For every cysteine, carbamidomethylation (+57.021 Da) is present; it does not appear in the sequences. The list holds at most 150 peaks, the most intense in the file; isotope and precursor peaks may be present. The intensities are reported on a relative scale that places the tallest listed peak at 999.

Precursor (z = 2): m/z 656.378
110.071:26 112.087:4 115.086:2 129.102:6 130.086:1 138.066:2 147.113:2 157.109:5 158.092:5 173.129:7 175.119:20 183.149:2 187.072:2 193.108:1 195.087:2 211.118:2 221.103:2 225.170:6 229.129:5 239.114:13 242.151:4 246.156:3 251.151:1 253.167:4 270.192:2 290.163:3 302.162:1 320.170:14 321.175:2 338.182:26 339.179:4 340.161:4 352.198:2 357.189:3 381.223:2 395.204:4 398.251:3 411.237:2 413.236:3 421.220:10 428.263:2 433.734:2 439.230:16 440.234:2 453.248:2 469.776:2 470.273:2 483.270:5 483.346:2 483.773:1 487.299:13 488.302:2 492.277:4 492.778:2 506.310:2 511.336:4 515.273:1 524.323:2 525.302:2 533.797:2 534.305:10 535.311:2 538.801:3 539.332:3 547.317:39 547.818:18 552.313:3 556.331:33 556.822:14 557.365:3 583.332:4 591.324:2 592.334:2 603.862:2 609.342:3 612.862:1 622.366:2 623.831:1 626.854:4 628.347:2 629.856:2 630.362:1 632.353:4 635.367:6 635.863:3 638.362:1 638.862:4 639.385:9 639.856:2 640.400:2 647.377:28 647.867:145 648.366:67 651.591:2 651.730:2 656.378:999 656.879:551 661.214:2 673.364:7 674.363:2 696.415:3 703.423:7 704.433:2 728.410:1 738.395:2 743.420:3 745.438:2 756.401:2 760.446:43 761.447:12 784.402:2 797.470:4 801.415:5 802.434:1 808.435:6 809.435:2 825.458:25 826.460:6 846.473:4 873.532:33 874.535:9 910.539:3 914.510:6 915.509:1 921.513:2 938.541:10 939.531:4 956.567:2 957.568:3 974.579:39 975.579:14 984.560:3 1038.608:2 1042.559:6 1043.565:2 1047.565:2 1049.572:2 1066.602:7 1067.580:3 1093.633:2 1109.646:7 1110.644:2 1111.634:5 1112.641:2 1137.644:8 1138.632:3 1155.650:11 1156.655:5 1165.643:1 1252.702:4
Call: SIHTLGFPGRVK (99%)
PTMs: none; Molecular formula: C60H98N18O15; Calculated monoisotopic mass: 1310.7459 Da; Share of listed intensity explained: 84%; Backbone bonds with an ion: 9 of 11
Assigned peaks:
147.113  y1
703.423  y6
760.446  y7
873.532  y8
974.579  y9
1111.634  y10
612.862  y11++
338.182  b3
439.230  b4
552.313  b5
609.342  b6
756.401  b7
533.797  b10++
1165.643  b11
583.332  b11++
129.102  y1-H2O
130.086  y1-NH3
539.332  y5-NH3
743.420  y7-NH3
956.567  y9-H2O
1093.633  y10-H2O
547.317  y10-H2O++
603.862  y11-H2O++
320.170  b3-H2O
421.220  b4-H2O
534.305  b5-H2O
591.324  b6-H2O
738.395  b7-H2O
173.129  a2
411.237  a4
728.410  a7
647.377  precursor-H2O++
647.867  precursor-NH3++
656.378  precursor++
211.118  int HT-CO
221.103  int HT-H2O
239.114  int HT
251.151  int IH
352.198  int IHT
110.071  immonium H
112.087  immonium R-NH3
321.175  b3-H2O M+1
440.234  b4 M+1
535.311  b5-H2O M+1
547.818  y10-H2O++ M+1
648.366  precursor-NH3++ M+1
656.879  precursor++ M+1
761.447  y7 M+1
874.535  y8 M+1
975.579  y9 M+1
1112.641  y10 M+1

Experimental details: The sample: run type: standard. These are HCD spectra. The peptides are synthetic standards.